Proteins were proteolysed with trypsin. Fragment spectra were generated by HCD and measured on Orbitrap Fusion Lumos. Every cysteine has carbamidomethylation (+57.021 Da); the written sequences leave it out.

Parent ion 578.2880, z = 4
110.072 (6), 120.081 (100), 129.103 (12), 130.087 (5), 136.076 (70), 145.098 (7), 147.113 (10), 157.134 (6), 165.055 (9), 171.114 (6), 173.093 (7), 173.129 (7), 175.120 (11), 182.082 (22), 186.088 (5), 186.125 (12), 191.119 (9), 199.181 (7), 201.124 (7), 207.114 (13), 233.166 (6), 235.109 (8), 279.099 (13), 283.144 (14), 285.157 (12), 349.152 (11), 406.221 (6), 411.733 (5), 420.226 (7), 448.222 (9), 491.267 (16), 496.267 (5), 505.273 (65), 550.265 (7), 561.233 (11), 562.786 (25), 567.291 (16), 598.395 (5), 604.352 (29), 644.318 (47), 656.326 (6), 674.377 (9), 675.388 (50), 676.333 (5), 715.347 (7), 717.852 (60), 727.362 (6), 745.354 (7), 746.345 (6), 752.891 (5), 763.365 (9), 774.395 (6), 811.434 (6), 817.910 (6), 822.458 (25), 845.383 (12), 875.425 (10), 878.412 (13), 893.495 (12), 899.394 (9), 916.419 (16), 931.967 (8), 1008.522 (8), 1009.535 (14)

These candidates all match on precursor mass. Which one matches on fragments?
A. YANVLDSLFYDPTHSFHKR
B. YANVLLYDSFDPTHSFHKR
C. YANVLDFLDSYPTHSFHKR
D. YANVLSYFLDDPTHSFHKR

Option A, YANVLDSLFYDPTHSFHKR. b and y ions matched: 18 for A, 12 for B, 13 for C and 12 for D.

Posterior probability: 99%
Assignments: 110.072 = H immonium | 120.081 = F immonium | 136.076 = Y immonium | 173.129 = int. SL-CO | 175.120 = y(1) | 186.088 = int. AN | 201.124 = int. SL | 207.114 = a(2) | 235.109 = b(2) | 279.099 = int. YD | 285.157 = int. ANV | 349.152 = b(3) | 406.221 = y(6) 2+ | 420.226 = a(4) | 448.222 = b(4) | 496.267 = y(8)-H2O 2+ | 505.273 = y(8) 2+ | 562.786 = y(9) 2+ | 644.318 = y(10) 2+ | 674.377 = y(5) | 676.333 = b(6) | 717.852 = y(11) 2+ | 745.354 = b(7)-H2O | 746.345 = b(7)-NH3 | 763.365 = b(7) | 774.395 = y(12) 2+ | 811.434 = y(6) | 817.910 = y(13) 2+ | 875.425 = y(14) 2+ | 931.967 = y(15) 2+ | 1009.535 = y(8)